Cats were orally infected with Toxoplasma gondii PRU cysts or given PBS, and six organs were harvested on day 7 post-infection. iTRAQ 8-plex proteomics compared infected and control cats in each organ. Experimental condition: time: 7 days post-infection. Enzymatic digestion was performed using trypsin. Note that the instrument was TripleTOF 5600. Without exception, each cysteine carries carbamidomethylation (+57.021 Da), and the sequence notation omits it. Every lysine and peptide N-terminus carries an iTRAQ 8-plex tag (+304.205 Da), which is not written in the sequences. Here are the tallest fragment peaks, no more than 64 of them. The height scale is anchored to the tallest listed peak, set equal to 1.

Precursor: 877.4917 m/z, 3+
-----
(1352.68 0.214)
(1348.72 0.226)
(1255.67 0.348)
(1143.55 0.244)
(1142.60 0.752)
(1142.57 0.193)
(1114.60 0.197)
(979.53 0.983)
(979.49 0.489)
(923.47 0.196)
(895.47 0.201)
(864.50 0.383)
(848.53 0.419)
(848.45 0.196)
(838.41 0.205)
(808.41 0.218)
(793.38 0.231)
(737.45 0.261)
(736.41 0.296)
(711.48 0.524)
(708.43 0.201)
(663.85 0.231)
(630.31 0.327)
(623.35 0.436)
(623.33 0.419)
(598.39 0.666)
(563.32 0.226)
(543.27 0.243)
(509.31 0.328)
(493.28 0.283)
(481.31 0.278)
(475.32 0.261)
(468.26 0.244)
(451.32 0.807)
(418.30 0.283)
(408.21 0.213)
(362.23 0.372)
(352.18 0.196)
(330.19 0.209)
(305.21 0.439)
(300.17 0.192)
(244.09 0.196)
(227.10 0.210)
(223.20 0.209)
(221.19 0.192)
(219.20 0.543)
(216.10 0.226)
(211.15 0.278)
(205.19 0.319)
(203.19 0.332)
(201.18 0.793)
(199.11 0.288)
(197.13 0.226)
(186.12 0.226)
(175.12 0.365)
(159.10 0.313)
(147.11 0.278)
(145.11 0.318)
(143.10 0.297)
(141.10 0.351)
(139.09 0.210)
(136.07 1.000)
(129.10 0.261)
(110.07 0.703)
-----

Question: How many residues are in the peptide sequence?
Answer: 17 residues.

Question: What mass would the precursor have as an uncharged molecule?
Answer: That works out to 2629.453 Da: (m/z − 1.00728) × 3.

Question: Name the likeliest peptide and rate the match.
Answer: GFNLQDYLNVTNVHLFK (almost certain)

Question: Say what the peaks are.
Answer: 451.32 (y1); 598.39 (y2); 711.48 (y3); 848.53 (y4); 362.23 (b1); 509.31 (b2); 623.35 (b3); 864.50 (b5); 979.53 (b6); 1142.57 (b7); 1255.67 (b8); 1352.68 (b9-NH3); 481.31 (a2); 110.07 (imm H); 136.07 (imm Y); 305.21 (whole tag)

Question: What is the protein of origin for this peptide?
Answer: Transglutaminase-like domain-containing protein (F13A1, A0ABI7ZQ87), residues 39 to 55.